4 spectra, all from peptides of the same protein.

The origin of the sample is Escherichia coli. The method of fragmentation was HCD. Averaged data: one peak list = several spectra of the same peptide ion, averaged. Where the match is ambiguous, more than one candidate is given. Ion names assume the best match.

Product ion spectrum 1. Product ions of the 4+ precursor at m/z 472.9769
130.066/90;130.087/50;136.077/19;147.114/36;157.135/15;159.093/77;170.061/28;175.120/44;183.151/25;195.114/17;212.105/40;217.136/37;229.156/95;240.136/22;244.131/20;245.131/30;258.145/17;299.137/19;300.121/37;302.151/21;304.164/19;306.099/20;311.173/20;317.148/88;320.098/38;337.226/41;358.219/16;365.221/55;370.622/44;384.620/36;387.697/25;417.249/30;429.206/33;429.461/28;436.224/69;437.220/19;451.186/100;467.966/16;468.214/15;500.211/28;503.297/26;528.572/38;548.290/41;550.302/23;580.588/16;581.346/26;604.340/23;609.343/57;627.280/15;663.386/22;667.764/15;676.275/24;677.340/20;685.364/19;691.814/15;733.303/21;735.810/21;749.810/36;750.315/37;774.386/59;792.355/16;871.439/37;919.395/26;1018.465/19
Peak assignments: y1 175.120; y2 304.164; y3 417.249; y4 548.290; y5 677.340; y6 774.386; y6++ 387.697; y7 871.439; y7++ 436.224; b8 919.395; b9 1018.465; imm W 159.093
Match: DTRGDTSWVPPEMIER (prob. 0.99)

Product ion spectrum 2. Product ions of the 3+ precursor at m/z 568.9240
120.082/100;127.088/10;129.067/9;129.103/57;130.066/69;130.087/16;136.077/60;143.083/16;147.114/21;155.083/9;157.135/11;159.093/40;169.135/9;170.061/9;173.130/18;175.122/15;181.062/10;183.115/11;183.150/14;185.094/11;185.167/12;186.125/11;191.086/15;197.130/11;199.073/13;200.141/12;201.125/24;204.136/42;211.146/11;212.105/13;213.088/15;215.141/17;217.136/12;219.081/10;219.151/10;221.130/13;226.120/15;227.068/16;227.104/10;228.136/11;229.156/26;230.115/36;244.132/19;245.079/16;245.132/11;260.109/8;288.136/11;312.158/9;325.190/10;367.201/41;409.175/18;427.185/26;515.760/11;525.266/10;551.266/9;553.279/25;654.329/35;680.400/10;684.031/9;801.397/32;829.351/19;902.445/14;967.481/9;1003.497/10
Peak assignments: y1 147.114; y2 204.136; y3 367.201; y4 553.279; y5 654.329; y6 801.397; y7 902.445; y8 1003.497; b2 227.068; b4 427.185; y1-H2O 129.103; y1-NH3 130.087; y2-H2O 186.125; b4-H2O 409.175; a2 199.073; a3 312.158; internal LS-CO 173.130; internal LS-H2O 183.115; internal LS 201.125; internal QT-H2O 212.105; internal QT 230.115; internal TW 288.136; imm F 120.082; imm Y 136.077; imm W 159.093
Match: E(-18.01)DLSM(+15.99)QTTFTWYGK (prob. 0.99)

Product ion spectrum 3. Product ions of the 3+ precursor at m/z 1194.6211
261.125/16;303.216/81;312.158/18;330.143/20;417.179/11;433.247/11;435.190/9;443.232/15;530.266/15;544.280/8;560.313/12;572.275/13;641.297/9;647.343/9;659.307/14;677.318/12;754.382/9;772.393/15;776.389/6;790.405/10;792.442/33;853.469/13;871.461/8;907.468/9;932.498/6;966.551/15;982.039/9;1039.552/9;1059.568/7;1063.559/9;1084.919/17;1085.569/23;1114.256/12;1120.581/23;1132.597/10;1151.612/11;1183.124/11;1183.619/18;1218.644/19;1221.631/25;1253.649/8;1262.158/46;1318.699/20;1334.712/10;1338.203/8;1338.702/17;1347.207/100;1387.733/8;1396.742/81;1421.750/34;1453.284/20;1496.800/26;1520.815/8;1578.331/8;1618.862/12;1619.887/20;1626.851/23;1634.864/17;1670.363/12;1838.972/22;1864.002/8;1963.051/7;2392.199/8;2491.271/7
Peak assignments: y2 303.216; y6 792.442; y7 907.468; y9 1063.559; y10 1120.581; y11 1221.631; y12 1334.712; y13 1421.750; y14 1520.815; y15 1634.864; y17 1864.002; y17++ 932.498; y18++ 982.039; y19++ 1039.552; y20++ 1132.597; y21++ 1183.124; y22++ 1218.644; y23++ 1262.158; y25++ 1347.207; y26++ 1396.742; y27++ 1453.284; y28++ 1496.800; y29++ 1578.331; y30++ 1626.851; y30+++ 1084.919; y31++ 1670.363; y32+++ 1151.612; b6 677.318; b7 790.405; b10 1059.568; b13 1318.699; b26++ 1338.203; y23-NH3++ 1253.649; y25-NH3++ 1338.702; y26-H2O++ 1387.733; b3-H2O 312.158; b5-H2O 572.275; b6-H2O 659.307; b7-H2O 772.393; b8-H2O 871.461; internal PY 261.125; internal SPYS 435.190; internal PYSIV 560.313; y21++ iso1 1183.619
Match: EISPYSIVGLSATWDVTKNVSLTGGVDNLFDKR (prob. 0.99)

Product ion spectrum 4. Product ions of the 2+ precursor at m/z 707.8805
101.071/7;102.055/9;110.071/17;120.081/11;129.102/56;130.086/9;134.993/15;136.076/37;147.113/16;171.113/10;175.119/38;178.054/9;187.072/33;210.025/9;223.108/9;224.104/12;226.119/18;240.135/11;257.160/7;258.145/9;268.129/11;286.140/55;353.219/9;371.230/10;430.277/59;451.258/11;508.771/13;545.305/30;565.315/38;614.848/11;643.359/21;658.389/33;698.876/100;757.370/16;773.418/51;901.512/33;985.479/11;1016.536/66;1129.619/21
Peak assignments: y1 175.119; y4 430.277; y5 545.305; y6 658.389; y7 773.418; y8 901.512; y8++ 451.258; y9 1016.536; y9++ 508.771; y10 1129.619; y10++ 565.315; y11++ 614.848; y12++ 643.359; b2 187.072; b3 286.140; b7 757.370; b9 985.479; y2-NH3 257.160; b3-H2O 268.129; a1 102.055; a3 258.145; parent-H2O++ 698.876
Match: EGVIN(+0.98)KDIN(+0.98)GVVR (prob. 0.99)

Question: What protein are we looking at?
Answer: Ferrienterobactin receptor (fepA, P05825).

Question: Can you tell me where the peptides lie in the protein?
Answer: DTRGDTSWVPPEMIER (128-143), EGVINKDINGVVR (248-260), EDLSMQTTFTWYGK (639-652), EISPYSIVGLSATWDVTKNVSLTGGVDNLFDKR (672-704).

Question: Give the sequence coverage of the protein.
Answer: Residues covered: 76; residues in the protein: 746; coverage: 10%.